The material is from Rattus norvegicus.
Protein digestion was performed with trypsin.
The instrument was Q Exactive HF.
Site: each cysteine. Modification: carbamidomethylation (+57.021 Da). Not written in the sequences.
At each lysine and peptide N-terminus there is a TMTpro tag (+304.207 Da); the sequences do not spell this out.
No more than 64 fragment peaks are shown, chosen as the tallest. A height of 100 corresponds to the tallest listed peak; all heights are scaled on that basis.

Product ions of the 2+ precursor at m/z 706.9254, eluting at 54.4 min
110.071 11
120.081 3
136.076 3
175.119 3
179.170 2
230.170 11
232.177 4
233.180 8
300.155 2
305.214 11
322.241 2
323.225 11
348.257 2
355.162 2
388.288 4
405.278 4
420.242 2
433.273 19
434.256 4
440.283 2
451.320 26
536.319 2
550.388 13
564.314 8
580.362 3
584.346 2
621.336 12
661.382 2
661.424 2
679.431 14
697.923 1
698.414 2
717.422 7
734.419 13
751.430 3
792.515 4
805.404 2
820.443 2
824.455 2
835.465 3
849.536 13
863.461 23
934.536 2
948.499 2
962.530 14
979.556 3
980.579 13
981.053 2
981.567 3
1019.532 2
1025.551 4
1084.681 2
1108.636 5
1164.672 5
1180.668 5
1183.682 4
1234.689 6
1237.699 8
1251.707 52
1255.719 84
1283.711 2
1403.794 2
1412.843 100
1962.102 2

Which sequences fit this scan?
- QMGIEVK, very high

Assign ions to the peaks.
* 451.320 = y1
* 550.388 = y2
* 679.431 = y3
* 792.515 = y4
* 849.536 = y5
* 980.579 = y6
* 433.273 = b1
* 564.314 = b2
* 621.336 = b3
* 734.419 = b4
* 863.461 = b5
* 962.530 = b6
* 661.424 = y3-H2O
* 405.278 = a1
* 536.319 = a2
* 835.465 = a5
* 934.536 = a6
* 697.923 = precursor-H2O²⁺
* 698.414 = precursor-NH3²⁺
* 1412.843 = precursor
* 300.155 = GIE internal
* 305.214 = whole tag